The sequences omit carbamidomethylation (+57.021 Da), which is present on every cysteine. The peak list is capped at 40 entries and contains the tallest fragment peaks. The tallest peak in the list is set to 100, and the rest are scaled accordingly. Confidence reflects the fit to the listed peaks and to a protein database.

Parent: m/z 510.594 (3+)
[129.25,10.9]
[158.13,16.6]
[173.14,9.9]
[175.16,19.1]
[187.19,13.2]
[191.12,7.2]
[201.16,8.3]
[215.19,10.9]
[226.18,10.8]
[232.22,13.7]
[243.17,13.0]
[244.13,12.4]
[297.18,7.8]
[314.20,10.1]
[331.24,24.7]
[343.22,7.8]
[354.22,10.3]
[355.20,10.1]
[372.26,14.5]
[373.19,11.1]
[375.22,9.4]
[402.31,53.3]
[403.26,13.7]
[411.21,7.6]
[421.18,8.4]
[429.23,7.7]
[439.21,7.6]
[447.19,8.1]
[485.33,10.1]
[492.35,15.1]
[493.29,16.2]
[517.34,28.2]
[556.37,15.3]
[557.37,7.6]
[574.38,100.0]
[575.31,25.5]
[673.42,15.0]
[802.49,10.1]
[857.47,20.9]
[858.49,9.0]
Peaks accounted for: 175.16 [y1+ +R], 232.22 [y2+ +G], 331.24 [y3+ +V], 402.31 [y4+ +A], 517.34 [y5+ +D], 574.38 [y6+ +G], 673.42 [y7+ +V], 243.17 [b2+ +NK], 372.26 [b3+ +E], 485.33 [b4+ +L], 343.22 [b6++ +AE], 857.47 [b8+ +GD], 429.23 [b8++], 158.13 [y1-NH3+], 314.20 [y3-NH3+], 226.18 [b2-NH3+], 354.22 [b3-H2O+], 215.19 [a2+ or y2-NH3+], 556.37 [b5+ or y6-H2O+], 403.26 [y4+ 13C], 575.31 [y6+ 13C], 858.49 [b8+ 13C]
Proposed peptide: NKELAEGDVGDAVGR (99%)
Modified residues: none
Molecular formula: C62H104N20O25
Share of listed intensity explained: 71%
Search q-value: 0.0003
From protein: Uncharacterized protein (Tb11.47.0024, Q387C7)
Residues: 417-431
Precursor neutral mass: 1528.760 Da
Stretches of unproven order: N1-K2, A5-E6, G7-D8

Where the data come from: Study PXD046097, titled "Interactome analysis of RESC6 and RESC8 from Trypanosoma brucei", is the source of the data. Source organism: Trypanosoma brucei. The sample: strain: procyclic form 29-13; material: mitochondrial extract; extract: streptavidin pulldown of biotinylated proteins; genotype: RESC6-TurboID, RESC14 RNAi. Digestion of the proteins employed trypsin. Data were collected with HCD fragmentation on Orbitrap Fusion Lumos. The fragment scans are low resolution (about ±0.5 m/z).